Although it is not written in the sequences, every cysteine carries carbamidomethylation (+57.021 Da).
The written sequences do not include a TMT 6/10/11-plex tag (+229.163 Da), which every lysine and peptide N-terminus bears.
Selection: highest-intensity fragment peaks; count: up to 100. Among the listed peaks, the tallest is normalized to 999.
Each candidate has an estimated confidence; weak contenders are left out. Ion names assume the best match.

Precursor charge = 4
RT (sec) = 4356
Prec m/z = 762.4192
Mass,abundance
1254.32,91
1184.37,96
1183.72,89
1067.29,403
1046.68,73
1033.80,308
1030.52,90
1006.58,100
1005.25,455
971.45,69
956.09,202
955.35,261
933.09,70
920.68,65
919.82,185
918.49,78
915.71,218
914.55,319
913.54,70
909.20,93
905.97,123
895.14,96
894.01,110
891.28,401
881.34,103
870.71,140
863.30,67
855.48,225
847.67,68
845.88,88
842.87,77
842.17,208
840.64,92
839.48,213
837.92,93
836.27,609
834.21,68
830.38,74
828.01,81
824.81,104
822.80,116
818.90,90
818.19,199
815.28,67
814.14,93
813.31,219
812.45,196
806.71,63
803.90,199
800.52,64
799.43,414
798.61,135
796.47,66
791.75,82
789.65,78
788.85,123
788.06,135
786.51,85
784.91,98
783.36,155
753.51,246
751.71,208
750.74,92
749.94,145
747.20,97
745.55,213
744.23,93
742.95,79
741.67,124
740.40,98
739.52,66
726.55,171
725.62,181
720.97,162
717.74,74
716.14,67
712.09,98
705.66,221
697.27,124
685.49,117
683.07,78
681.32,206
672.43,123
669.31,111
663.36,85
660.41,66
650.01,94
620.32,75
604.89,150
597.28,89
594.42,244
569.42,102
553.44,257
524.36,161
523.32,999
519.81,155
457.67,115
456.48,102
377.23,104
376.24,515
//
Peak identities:
y(1) 376.24
y(1) 13C 377.23
y(2) 523.32
y(2) 13C 524.36
b(3) 553.44
y(3) 594.42
y(4)-H2O 663.36
y(4) 681.32
b(14)^2+ 799.43
y(14)^2+ 803.90
y(15)^2+ 839.48
b(15)^2+ 855.48
b(6) 914.55
b(6) 13C 915.71
b(18)^2+ 1005.25
b(19)^2+ 1033.80
y(20)^2+ 1067.29
b(22)^2+ 1183.72
Peptide: PLLPYTPGSDVAGVIEAVGDNASAFK, probability 99%
Theoretical neutral mass: 3045.6428 Da; Precursor error: +1.6 ppm; Backbone bonds with an ion: 12 of 25; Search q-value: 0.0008; Protein match: Quinone oxidoreductase (CRYZ, Q08257); Protein's organism: Homo sapiens; Stretches of unproven order: P1-L3, P4-T6, P7-V11, G13-V14, E16-V18, D20-A22

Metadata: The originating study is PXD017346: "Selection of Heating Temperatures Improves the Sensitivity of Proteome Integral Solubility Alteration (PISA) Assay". This one is from Homo sapiens. Experimental condition: material: cell line lysate. Digestion protease: trypsin. How were the spectra acquired? On Orbitrap Fusion, using CID. Fragment m/z values are accurate only to about 0.5.